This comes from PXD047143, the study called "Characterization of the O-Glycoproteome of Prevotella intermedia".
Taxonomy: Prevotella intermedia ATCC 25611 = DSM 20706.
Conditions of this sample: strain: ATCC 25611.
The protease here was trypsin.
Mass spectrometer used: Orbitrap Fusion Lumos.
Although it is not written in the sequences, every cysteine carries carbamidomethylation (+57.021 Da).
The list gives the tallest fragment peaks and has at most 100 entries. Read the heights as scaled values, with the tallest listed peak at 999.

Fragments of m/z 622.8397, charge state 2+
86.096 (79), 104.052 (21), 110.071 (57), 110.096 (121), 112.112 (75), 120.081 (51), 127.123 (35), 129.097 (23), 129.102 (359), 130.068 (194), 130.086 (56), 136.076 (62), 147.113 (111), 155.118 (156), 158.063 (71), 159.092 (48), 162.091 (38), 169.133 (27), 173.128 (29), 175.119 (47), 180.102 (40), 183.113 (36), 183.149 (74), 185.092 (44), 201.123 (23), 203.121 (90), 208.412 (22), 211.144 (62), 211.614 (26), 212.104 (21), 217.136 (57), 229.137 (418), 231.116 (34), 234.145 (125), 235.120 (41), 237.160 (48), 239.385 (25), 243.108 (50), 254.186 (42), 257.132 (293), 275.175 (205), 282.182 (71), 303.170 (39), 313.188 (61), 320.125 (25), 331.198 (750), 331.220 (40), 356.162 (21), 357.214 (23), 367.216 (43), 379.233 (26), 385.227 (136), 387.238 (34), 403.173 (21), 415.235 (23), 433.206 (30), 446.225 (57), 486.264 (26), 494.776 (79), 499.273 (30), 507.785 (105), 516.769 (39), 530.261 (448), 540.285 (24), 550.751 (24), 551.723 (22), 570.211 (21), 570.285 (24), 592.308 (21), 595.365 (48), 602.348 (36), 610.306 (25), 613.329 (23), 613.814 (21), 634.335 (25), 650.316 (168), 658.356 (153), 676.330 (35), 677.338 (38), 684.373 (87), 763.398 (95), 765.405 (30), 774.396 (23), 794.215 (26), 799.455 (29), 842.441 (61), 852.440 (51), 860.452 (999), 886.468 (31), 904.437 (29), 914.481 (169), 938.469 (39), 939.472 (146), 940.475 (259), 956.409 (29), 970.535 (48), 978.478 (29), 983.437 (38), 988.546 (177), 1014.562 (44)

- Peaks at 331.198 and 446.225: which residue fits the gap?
  They sit 115.027 apart, and that matches aspartate (D) (residue mass 115.027).

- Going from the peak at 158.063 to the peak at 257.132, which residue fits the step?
  The gap is 99.069, which matches valine (V), residue mass 99.068.

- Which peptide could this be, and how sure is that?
  1. [+26.0157]-MVKPIGFDPSK 85%
2. none of these 15%

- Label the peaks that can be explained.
  860.452: y8; 331.198: y3; 530.261: PIGFD internal; 229.137: a2; 129.102: y1-18; 257.132: b2; 130.068: a1; 988.546: y9; 914.481: b8; 650.316: y6; 385.227: b3; 234.145: y2; 147.113: y1; 763.398: y7; 494.776: y9^2+; 86.096: immonium L/I; 183.149: PI-28 internal; 158.063: b1; 211.144: PI internal; 842.441: y8-18; 313.188: y3-18; 446.225: y4; 130.086: y1-17; 120.081: immonium F; 595.365: b5; 970.535: y9-18; 185.092: PS internal; 367.216: b3-18; 433.206: IGFD internal; 799.455: b7; 486.264: y9-17^2+; 320.125: GFD internal; 415.235: PIGF internal; 104.052: immonium M

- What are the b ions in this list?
  b1, b2, b3, b5, b7 and b8.